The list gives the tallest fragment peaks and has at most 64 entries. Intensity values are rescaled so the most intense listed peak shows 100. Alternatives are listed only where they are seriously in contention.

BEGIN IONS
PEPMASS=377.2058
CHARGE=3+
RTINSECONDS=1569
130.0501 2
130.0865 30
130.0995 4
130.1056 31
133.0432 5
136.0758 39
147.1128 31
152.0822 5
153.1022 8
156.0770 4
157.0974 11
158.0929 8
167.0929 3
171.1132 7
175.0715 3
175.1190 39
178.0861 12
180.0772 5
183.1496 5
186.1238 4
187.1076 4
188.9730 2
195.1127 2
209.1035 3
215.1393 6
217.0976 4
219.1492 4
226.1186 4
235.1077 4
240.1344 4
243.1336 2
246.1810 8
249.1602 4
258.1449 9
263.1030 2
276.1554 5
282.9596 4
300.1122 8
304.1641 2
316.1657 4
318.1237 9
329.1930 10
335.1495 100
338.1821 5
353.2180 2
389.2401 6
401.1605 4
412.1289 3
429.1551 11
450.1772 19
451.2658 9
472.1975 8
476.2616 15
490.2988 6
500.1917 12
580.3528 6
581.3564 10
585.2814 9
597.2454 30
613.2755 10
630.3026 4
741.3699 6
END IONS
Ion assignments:
* 147.11 = y1
* 276.16 = y2
* 389.24 = y3
* 300.11 = b2
* 429.16 = b3
* 500.19 = b4
* 613.28 = b5
* 741.37 = b6
* 130.09 = y1-NH3
* 258.14 = y2-H2O
* 412.13 = b3-NH3
* 401.16 = a3
* 472.20 = a4
* 585.28 = a5
Hits:
1. C(+39.99)REALKLEK (75%)
Observed mass: 1128.596 Da

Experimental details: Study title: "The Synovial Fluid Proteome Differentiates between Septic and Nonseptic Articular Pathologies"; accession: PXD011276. The specimen is from Equus caballus. Cleaved with trypsin. The instrument used was Q Exactive.